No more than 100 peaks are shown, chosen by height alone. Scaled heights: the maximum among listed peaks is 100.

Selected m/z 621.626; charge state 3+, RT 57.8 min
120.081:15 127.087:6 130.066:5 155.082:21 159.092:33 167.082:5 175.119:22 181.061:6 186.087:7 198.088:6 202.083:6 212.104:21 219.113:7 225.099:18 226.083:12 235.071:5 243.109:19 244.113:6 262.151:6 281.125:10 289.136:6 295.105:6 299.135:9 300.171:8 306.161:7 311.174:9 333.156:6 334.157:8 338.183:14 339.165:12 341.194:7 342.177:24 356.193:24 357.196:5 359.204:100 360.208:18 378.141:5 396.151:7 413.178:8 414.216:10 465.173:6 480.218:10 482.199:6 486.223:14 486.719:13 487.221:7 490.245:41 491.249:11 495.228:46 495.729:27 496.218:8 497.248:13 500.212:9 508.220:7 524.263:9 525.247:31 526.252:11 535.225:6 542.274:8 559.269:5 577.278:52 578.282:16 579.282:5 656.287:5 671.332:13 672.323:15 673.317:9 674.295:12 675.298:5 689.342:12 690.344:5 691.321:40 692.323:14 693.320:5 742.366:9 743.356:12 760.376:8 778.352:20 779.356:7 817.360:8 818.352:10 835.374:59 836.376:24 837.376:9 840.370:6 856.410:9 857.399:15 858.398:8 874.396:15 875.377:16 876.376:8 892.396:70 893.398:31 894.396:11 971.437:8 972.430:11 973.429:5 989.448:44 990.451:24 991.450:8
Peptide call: QNLWFANPGGSNSMPSR
ID confidence: confident, 99%
Modifications: none; Chemical formula: C80H119N25O25S; Matched intensity: 87%; Bonds covered: 15 of 16; Protein: Protein Smaug homolog 1 (SAMD4A, Q9UPU9); Organism: Homo sapiens
Fragment annotation: Imm-F 120.081; int. PG-CO 127.087; int. PG 155.082; Imm-W 159.092; y1 175.119; int. AN 186.087; int. SN 202.083; int. NP 212.104; int. FA 219.113; b2-H2O 225.099; b2-NH3 226.083; b2 243.109; b2 isotope 244.113; y2 262.151; int. PGGS 299.135; int. LW 300.171; int. WF-CO 306.161; int. FAN 333.156; int. WF 334.157; b3-H2O 338.183; b3-NH3 339.165; y3-H2O 341.194; y3-NH3 342.177; b3 356.193; b3 isotope 357.196; y3 359.204; y3 isotope 360.208; int. PGGSN 413.178; int. NLW 414.216; y10-H2O^2+ 486.223; y4 490.245; y4 isotope 491.249; y10^2+ 495.228; y10^2+ isotope 495.729; int. PGGSNS 500.212; b4-H2O 524.263; b4-NH3 525.247; b4-NH3 isotope 526.252; b4 542.274; y5-H2O 559.269; y5 577.278; y5 isotope 578.282; y5 2nd isotope 579.282; b5-H2O 671.332; y6-NH3 674.295; y6-NH3 isotope 675.298; b5 689.342; b5 isotope 690.344; y6 691.321; y6 isotope 692.323; b6-H2O 742.366; b6-NH3 743.356; b6 760.376; y7 778.352; y7 isotope 779.356; y8-H2O 817.360; y8-NH3 818.352; y8 835.374; y8 isotope 836.376; y8 2nd isotope 837.376; b7-H2O 856.410; b7-NH3 857.399; b7-NH3 isotope 858.398; y9-NH3 875.377; y9-NH3 isotope 876.376; y9 892.396; y9 isotope 893.398; y9 2nd isotope 894.396; y10-H2O 971.437; y10-NH3 972.430; y10-NH3 isotope 973.429; y10 989.448; y10 isotope 990.451; y10 2nd isotope 991.450

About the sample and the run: The biological source of the sample is Homo sapiens. enzyme=trypsin. Fragmentation technique: HCD.